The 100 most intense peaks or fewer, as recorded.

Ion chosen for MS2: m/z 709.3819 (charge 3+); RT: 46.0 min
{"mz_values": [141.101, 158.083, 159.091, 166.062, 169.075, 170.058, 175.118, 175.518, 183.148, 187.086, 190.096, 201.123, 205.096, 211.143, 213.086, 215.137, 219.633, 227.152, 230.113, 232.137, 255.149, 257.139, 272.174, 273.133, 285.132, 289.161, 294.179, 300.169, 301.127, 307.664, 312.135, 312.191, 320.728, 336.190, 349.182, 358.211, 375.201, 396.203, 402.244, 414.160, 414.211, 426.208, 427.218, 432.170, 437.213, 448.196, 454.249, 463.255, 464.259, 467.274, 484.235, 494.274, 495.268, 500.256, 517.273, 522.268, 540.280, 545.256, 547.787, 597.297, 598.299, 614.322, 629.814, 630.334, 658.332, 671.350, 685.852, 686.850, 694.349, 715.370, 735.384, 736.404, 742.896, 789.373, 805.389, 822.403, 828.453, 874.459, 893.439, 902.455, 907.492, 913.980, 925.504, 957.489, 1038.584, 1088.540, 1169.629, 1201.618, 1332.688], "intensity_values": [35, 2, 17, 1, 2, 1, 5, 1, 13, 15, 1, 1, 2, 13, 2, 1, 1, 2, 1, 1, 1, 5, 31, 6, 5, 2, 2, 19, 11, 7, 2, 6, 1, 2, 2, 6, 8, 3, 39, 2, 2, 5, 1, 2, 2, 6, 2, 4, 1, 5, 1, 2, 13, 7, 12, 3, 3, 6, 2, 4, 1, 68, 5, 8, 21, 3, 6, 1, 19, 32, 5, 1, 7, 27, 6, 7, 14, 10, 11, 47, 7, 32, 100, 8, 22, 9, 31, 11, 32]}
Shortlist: {"LWPLFHYMLPLTPDLGGR": "99%"}
Elemental formula: C103H152N24O23S; Mass error: +2.6 ppm; Share of listed intensity explained: 72%; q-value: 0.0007; Protein: Alpha,alpha-trehalose-phosphate synthase [UDP-forming] 5 (TPS5, O23617); Residues: 154-171; Observed mass: 2125.124 Da; Order not shown by the fragments: L1-W2, P3-F5
Explained peaks: 175.118 y1+ | 232.137 y2+ | 289.161 y3+ | 402.244 y4+ | 517.273 y5+ | 614.322 y6+ | 307.664 y6++ | 715.370 y7+ | 828.453 y8+ | 925.504 y9+ | 463.255 y9++ | 1038.584 y10+ | 1169.629 y11+ | 1332.688 y12+ | 735.384 y13++ | 913.980 y16++ | 300.169 b2+ | 957.489 b7+ | 1088.540 b8+ | 1201.618 b9+ | 597.297 y6-NH3+ | 349.182 y7-H2O++ | 907.492 y9-H2O+ | 454.249 y9-H2O++ | 658.332 y12-NH3++ | 272.174 a2+ | 183.148 int. PL-CO | 211.143 int. PL | 213.086 int. PD | 215.137 int. LT | 257.139 int. FH-CO | 273.133 int. HY-CO | 285.132 int. FH | 294.179 int. PLT-H2O | 301.127 int. HY | 312.191 int. PLT | 358.211 int. PLF | 427.218 int. LTPD | 432.170 int. HYM | 448.196 int. FHY | 495.268 int. PLFH | 789.373 int. PLFHYM | 159.091 immonium W | 598.299 y6-NH3+ M+1

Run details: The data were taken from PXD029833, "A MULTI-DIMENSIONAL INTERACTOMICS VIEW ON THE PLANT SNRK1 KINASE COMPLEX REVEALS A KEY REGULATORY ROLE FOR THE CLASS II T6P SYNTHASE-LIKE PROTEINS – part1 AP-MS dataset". Organism(s): Arabidopsis thaliana. Proteins were digested with trypsin.